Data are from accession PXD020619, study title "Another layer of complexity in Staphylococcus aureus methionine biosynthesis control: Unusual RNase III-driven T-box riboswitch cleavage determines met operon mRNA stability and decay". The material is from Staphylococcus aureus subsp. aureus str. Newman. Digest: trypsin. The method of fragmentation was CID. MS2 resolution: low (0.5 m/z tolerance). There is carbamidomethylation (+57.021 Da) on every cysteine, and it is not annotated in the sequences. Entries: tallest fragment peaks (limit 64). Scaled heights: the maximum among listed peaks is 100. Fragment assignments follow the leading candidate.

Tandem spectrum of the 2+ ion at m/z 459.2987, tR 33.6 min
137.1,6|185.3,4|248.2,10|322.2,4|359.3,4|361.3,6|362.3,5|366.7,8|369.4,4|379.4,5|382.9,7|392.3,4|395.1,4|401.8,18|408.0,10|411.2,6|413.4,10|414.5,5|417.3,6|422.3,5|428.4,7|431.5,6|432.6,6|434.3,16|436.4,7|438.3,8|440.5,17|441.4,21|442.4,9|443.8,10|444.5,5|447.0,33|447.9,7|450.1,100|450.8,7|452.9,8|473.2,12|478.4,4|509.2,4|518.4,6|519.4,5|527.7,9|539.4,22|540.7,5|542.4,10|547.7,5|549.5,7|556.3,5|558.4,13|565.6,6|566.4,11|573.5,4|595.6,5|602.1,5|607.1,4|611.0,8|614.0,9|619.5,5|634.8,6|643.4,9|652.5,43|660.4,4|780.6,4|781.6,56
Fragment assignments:
ion	m/z
y1 +R[Label:13C(6)15N(4)]	185.3
y3 +AL	369.4
y4 +A	440.5
y5 +V	539.4
y6 +I	652.5
y7 +E	781.6
b3 +K[Label:13C(6)15N(2)]EI	379.4
b4 +V	478.4
b5 +A	549.5
b2-H2O	248.2
b3-H2O	361.3
p-H2O^2	450.1
Proposed sequence: K[Label:13C(6)15N(2)]EIVAALR[Label:13C(6)15N(4)] (confidence 99%)
Modified residues: a heavy SILAC label on K1 and a heavy SILAC label on R8 | Formula: C28[13C]12H74N6[15N]6O11 | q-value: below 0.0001 | Taxon: Staphylococcus aureus | Precursor neutral mass: 916.583 Da